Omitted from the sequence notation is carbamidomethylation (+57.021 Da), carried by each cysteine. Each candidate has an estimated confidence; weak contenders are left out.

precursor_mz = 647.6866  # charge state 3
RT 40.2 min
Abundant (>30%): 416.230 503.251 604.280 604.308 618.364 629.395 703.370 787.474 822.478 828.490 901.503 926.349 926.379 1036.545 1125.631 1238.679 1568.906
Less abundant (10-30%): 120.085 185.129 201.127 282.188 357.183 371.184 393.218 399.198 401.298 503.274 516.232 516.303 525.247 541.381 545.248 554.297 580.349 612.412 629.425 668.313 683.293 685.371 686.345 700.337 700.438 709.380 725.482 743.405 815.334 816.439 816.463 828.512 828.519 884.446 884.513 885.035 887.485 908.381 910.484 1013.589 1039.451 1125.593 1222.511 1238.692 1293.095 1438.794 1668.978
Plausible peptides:
#1 IPGVNVLEMTAIVTSPSGR (strong)
Mods: none; Formula: C84H145N23O27S; Matched intensity: 34%; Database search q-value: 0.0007; Protein match: Filamin-A (TcWFU_001143, A0ABR4QJZ7); Measured neutral mass: 1940.038 Da
Fragment matches: y_4-NH3 = 399.20 | y_4 = 416.23 | y_5 = 503.25 | b_6 = 580.35 | y_6 = 604.31 | y_7-H2O = 685.37 | y_7-NH3 = 686.35 | y_7 = 703.37 | y_8 = 816.46 | b_8 = 822.48 | y_9 = 887.49 | b_10-H2O = 1036.55 | b_11 = 1125.59 | b_12 = 1238.68 | b_14 = 1438.79

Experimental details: Organism(s): Taenia hydatigena. The study compares the proteomes of two parts of the larval cyst (Cysticercus tenuicollis) of the canine tapeworm Taenia hydatigena: the scolex (CS) and the cyst without the scolex (CWS). The cysts were collected from the mesentery of slaughtered sheep and profiled by label-free LC-MS/MS, with selected proteins validated by Western blotting. Protease used: trypsin. The mass spectrometer used for acquisition was TripleTOF 5600.